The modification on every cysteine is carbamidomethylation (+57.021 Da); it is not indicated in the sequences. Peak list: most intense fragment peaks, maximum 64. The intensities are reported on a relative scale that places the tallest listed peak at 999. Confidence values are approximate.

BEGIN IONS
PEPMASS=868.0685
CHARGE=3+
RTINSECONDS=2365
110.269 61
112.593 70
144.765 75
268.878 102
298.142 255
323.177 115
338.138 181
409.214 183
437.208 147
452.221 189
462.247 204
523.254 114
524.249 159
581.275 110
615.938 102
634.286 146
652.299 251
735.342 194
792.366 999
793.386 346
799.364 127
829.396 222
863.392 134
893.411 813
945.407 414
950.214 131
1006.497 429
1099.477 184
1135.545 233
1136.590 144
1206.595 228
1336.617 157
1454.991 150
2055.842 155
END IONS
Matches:
1. EPEVSAGQM(+15.99)PGPAEAELTGGSEWTR - 90%
PTMs: oxidation on M9 | Precursor error: +7.1 ppm | Protein match: 5-hydroxytryptamine receptor 3E (HTR3E, A5X5Y0) | Location: 384-408 | Order not shown by the fragments: E1-M9, P10-G11, P12-A15, G20-E22, W23-R25
What each peak is: int PAE 298.142 | b3-H2O 338.138 | b4-H2O 437.208 | y3 462.247 | int PGPAEA 523.254 | b7-H2O 652.299 | y6 735.342 | y7 792.366 | y16++ 829.396 | y8 893.411 | b9 945.407 | y9 1006.497 | b11 1099.477 | y10 1135.545

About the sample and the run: Species: Homo sapiens. Digestion protease: trypsin. Spectra were acquired by HCD fragmentation.